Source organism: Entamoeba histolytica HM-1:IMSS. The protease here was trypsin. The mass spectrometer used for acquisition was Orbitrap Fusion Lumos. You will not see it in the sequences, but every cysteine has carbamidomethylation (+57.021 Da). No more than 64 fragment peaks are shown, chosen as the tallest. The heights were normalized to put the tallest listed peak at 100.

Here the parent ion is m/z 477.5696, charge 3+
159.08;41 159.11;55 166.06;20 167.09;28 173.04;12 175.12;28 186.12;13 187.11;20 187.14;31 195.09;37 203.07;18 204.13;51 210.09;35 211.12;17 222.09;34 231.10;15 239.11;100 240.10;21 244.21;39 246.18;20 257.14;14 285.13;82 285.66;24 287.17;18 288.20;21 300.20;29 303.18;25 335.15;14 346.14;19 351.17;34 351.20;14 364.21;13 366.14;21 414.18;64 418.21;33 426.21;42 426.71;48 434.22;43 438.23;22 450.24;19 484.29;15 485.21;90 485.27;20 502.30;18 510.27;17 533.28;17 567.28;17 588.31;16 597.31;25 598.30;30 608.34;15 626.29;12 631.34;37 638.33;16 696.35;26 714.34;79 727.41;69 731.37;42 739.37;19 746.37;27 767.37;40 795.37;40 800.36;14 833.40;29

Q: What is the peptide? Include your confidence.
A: FHEAISDEQQVK
Estimated probability: 0.99

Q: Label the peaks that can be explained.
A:
y2: 246.18
a2: 257.14
b2: 285.13
b3: 414.18
y4-H2O: 484.29
b4: 485.21
y4-NH3: 485.27
y4: 502.30
b5: 598.30
y5: 631.34
y6: 746.37
b7: 800.36
y7: 833.40
Further peaks fit a co-eluting peptide: THFESFGK [z=2] - y2 204.13, b2 239.11, y3 351.20, y4 438.23, y5 567.28, y6 714.34